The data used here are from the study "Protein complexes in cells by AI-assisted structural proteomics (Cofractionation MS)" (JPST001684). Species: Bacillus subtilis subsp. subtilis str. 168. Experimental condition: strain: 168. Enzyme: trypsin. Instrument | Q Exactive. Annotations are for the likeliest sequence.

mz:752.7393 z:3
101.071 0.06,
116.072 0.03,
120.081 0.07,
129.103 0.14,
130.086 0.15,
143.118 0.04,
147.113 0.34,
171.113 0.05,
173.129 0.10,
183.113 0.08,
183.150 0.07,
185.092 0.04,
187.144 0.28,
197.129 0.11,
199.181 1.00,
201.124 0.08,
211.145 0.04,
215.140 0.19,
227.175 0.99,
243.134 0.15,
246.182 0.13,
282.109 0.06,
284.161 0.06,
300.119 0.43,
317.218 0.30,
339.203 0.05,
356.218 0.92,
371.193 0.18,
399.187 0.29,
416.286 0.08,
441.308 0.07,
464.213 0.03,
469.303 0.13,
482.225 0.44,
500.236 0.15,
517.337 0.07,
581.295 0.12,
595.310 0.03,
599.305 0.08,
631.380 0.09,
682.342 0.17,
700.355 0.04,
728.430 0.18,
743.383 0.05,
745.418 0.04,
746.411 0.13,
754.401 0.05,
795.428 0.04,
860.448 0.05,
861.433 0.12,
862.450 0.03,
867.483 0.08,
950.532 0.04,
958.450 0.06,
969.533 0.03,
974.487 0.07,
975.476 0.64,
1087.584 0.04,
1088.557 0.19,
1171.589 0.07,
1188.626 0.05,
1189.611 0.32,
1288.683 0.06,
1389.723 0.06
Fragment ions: y1 at 147.113; y2 at 246.182; y3 at 317.218; y4 at 416.286; y5 at 517.337; y6 at 631.380; y7 at 746.411; y8 at 861.433; y9 at 975.476; y10 at 1088.557; y11 at 1189.611; y11 2+ at 595.310; y12 at 1288.683; y13 at 1389.723; b2 at 227.175; b3 at 356.218; b4 at 469.303; b8 at 867.483; y1-H2O at 129.103; y1-NH3 at 130.086; y9-NH3 at 958.450; y11-H2O at 1171.589; b9-H2O at 950.532; a2 at 199.181; a4 at 441.308; int(VA-CO) at 143.118; int(VA) at 171.113; int(VT-CO) at 173.129; int(VT-H2O) at 183.113; int(IP-CO) at 183.150; int(PS) at 185.092; int(TL-CO) at 187.144; int(TL-H2O) at 197.129; int(VT) at 201.124; int(IP) at 211.145; int(TL) at 215.140; int(LE) at 243.134; int(PSD-H2O) at 282.109; int(PSD) at 300.119; int(PSDV) at 399.187; int(PSDVT) at 500.236; int(PSDVTV) at 599.305
Candidates, best first:
1. LLEIPSDVTVTLNDN(deam)NTVAVK (0.85)
2. LLEIPSDVTVTLN(deam)DNNTVAVK (0.10)
Too few site-determining ions to place the modification firmly.
Mass error: +2.8 ppm
Protein: Large ribosomal subunit protein uL6 (rplF, P46898)
Position in protein: 8-28
Protein's organism: Bacillus subtilis
Residues the ladder does not order: P5-V8